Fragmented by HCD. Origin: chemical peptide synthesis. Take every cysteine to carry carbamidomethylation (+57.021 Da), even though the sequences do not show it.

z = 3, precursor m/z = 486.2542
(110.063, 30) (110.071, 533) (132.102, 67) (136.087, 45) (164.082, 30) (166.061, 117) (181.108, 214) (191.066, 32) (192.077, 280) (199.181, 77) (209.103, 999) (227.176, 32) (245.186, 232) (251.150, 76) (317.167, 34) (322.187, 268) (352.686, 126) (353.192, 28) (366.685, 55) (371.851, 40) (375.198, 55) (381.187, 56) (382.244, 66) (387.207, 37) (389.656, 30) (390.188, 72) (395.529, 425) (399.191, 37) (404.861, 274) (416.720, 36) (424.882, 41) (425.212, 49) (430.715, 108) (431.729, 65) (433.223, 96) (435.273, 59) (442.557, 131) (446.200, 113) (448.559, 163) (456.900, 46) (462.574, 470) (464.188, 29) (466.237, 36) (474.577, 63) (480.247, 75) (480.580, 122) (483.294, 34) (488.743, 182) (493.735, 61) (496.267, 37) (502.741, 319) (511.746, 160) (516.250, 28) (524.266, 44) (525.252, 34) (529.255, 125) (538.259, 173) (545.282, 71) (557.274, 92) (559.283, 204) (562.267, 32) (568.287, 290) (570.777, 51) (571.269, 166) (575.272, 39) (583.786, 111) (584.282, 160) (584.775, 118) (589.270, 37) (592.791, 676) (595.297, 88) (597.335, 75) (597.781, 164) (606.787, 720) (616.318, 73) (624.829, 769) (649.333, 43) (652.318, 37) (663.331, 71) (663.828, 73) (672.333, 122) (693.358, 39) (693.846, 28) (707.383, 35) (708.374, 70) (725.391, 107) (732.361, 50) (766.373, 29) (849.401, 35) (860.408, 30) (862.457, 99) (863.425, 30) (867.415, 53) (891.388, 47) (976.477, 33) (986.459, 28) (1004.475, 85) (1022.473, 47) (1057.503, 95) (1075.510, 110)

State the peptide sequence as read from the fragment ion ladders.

The precursor has m/z 486.2542 and charge 3+, which gives a neutral mass of 1455.741 Da.

The y-ion series, read from the C-terminus, with a start of 19.018 (water plus a proton):
y1 132.102: +113.084 = L/I
y2 245.186: +113.084 = L/I
y3 382.244: +137.058 = H
y4 483.294: +101.050 = T
y5 597.335: +114.041 = N
y6 725.391: +128.056 = Q
y7 862.457: +137.066 = H
y8 1022.473: +160.016 = C(+57.02)
Delta (MH+ - last y): 434.28 = a gap (residues unknown)

b-ion ladder, read starting at the N-terminus, from a single proton (1.007):
b2 209.103: +208.096 = a gap, perhaps A + H
b3 322.187: +113.084 = L/I
b4 435.273: +113.086 = L/I
b5 595.297: +160.024 = C(+57.02)
b6 732.361: +137.064 = H
b(n) 1075.510: +343.149 = a gap (residues unknown)
Gap between the last b ion and the whole peptide (MH+, less water): 363.23 = a gap (residues unknown)

The steps fix [gap 208.096]LLCHQNTHLL, where a mass stands for residues that they leave open. L = Leu or Ile.

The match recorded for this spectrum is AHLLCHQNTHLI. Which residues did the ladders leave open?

AH weighs 208.096, for the gap of 208.096.
Peptide mass: 1455.741 Da (calculated).

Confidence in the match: almost certain
Fragment assignments:
imm H 110.07
y1 132.10
a2 181.11
b2 209.10
y2-H2O 227.18
y2 245.19
int. HL 251.15
b3 322.19
b6^2 366.69
y3 382.24
int. LLC 387.21
b7^2 430.72
y7^2 431.73
b4 435.27
y11^3 462.57
int. NTHL 466.24
precursor-H2O^3 480.25
precursor-NH3^3 480.58
y4 483.29
y8-H2O^2 502.74
y8^2 511.75
int. HLLC 524.27
b9-H2O^2 529.26
b9^2 538.26
y9-H2O^2 559.28
y9^2 568.29
b5 595.30
y5 597.34
b10-H2O^2 597.78
b10^2 606.79
y10-NH3^2 616.32
y10^2 624.83
b11^2 663.33
b11^2+i 663.83
y11^2 693.36
y6-H2O 707.38
y6-NH3 708.37
y6 725.39
b6 732.36
y7 862.46
y8-H2O 1004.48
y8 1022.47
b9-H2O 1057.50
b9 1075.51